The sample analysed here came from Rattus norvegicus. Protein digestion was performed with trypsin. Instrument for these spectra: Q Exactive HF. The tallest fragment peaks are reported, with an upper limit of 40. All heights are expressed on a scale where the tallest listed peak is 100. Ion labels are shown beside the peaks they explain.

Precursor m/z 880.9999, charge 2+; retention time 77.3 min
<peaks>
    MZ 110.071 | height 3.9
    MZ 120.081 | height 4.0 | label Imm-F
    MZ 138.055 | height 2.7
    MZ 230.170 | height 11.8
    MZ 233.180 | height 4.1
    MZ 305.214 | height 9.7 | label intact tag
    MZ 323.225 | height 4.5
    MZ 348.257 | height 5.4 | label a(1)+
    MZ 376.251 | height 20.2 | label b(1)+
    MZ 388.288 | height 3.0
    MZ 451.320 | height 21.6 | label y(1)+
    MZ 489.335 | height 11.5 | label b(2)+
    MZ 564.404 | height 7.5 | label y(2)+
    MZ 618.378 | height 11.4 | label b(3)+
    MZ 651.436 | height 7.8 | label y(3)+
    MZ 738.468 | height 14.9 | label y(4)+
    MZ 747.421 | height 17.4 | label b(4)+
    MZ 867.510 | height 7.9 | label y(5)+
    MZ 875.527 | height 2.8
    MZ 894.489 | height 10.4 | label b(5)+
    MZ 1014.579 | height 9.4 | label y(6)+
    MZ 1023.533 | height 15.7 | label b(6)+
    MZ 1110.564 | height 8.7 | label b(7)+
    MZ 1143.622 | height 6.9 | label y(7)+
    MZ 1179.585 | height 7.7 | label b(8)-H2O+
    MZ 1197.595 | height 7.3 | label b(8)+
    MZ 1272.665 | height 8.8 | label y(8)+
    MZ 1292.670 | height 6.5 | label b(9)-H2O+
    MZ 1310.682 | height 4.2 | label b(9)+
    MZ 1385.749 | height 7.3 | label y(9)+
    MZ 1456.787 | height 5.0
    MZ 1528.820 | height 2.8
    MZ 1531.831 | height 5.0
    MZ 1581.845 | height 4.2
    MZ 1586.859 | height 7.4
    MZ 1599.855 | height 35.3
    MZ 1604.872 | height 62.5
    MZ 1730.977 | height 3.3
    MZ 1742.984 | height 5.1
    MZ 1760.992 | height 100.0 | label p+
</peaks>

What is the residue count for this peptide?
It contains 10 residues.

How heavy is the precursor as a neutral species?
1759.985 Da, found by subtracting 1.00728 from the m/z and multiplying the difference by 2.

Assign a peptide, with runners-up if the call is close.
[+304.2071]-AIEEFESSLK[+304.2071] (confident, 99%)

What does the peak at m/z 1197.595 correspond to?
Assignment for m/z 1197.595: b(8)+, i.e. the first 8 residues (AIEEFESS), charge 1+.

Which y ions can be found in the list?
y1, y2, y3, y4, y5, y6, y7, y8 and y9.